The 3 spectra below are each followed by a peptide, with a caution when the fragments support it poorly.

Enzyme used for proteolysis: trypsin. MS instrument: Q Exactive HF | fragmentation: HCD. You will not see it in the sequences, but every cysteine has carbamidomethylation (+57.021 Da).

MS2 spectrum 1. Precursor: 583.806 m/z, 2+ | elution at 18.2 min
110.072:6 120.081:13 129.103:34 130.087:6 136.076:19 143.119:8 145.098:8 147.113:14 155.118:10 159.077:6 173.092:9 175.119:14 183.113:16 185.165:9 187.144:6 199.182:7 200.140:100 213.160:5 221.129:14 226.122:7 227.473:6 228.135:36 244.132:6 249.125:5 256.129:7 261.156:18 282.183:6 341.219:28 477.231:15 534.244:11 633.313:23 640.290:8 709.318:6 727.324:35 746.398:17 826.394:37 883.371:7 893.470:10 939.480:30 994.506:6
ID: NLLVSYSENK [99%]
Matched intensity: 65% | Bonds covered: 7 of 9 | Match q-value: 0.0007
Fragment matches:
200.140,a2
826.394,y7
228.135,b2
727.324,y6
129.103,y1-H2O
939.480,y8
341.219,b3
136.076,imm Y
261.156,y2
477.231,y4
147.113,y1
185.165,int. LV-CO
640.290,y5
244.132,y2-NH3
709.318,y6-H2O
130.087,y1-NH3
213.160,int. LV

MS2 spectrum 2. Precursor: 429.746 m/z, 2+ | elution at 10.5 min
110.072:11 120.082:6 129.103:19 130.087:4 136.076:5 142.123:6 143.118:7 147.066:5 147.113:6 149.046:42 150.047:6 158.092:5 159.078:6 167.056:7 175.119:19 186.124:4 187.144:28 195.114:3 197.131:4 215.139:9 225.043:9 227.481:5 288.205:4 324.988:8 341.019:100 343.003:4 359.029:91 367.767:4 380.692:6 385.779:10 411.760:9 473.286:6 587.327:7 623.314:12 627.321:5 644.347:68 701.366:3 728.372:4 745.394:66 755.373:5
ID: ITGNANIR [98%]
Matched intensity: 36% | Bonds covered: 6 of 7 | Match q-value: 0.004
Fragment matches:
644.347,y6
745.394,y7
187.144,a2
175.119,y1
215.139,b2
587.327,y5
473.286,y4
158.092,y1-NH3
627.321,y6-NH3
288.205,y2
197.131,b2-H2O
728.372,y7-NH3

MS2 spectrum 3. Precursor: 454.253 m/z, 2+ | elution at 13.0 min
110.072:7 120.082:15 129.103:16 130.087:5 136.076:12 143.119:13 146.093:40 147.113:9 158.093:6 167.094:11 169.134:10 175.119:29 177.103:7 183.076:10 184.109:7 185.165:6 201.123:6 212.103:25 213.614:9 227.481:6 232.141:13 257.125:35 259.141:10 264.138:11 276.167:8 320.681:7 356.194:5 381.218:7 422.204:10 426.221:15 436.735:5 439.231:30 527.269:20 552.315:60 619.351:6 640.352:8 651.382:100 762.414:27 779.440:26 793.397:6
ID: QQVTYLR [55%]; or another sequence or form [45%]
Fragment matches:
651.382,y5
552.315,y4
257.125,b2
439.231,b4-H2O
175.119,y1
762.414,y6-NH3
779.440,y6
136.076,imm Y
381.218,y6-H2O²⁺
158.093,y1-NH3
201.123,int. VT
356.194,b3